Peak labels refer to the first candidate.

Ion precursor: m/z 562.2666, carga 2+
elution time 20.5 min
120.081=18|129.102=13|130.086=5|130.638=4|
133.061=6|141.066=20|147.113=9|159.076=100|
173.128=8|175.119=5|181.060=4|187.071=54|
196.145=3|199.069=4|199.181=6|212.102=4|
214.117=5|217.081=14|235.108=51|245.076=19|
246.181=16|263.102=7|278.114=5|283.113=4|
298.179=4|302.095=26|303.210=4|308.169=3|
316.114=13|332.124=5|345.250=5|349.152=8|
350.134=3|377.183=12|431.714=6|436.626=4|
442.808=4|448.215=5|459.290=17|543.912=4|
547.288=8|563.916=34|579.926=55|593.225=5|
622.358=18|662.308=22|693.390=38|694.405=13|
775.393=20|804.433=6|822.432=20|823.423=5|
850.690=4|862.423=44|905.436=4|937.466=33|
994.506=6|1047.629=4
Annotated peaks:
147.113	y1
246.181	y2
345.250	y3
459.290	y4
622.358	y5
693.390	y6
822.432	y7
937.466	y8
187.071	b2
302.095	b3
129.102	y1-H2O
130.086	y1-NH3
804.433	y7-H2O
159.076	a2
214.117	internal NV
217.081	internal DE-CO
235.108	internal AY
245.076	internal DE
278.114	internal YN
316.114	internal ADE
349.152	internal AYN
377.183	internal YNV
448.215	internal AYNV
Sequence: DADEAYNVVK (0.99)
Modified residues: none; Calculated mass: 1122.5193 Da; Precursor mass error: -0.6 ppm; Intensity explained: 58%; Bond coverage: 8 of 9; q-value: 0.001; Source protein: ABC-type transport system, glycine betaine/carnitine/choline permease (opuCC, Q18A95); Location: 323-332; Order not fixed by the main ion series: D1-A2

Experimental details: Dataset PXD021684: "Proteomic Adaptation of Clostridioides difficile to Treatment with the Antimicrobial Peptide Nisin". This one is from Clostridioides difficile 630. The study follows the proteome of Clostridioides difficile 630Δerm adapting to a sublethal dose of the antimicrobial peptide nisin. Cultures in three biological replicates were sampled before treatment and 90 and 180 min after nisin addition. Cytosolic and membrane-enriched fractions were analysed separately by gel-based LC-MS/MS. Conditions of this sample: strain: 630Δerm; genotype: wild type; material: cells; medium: brain heart infusion; treatment: none (control, before nisin); time: 0 min; extract: membrane fraction; method: Q Exactive, top10 DDA. Proteins were proteolysed with trypsin. Precursors were fragmented using HCD.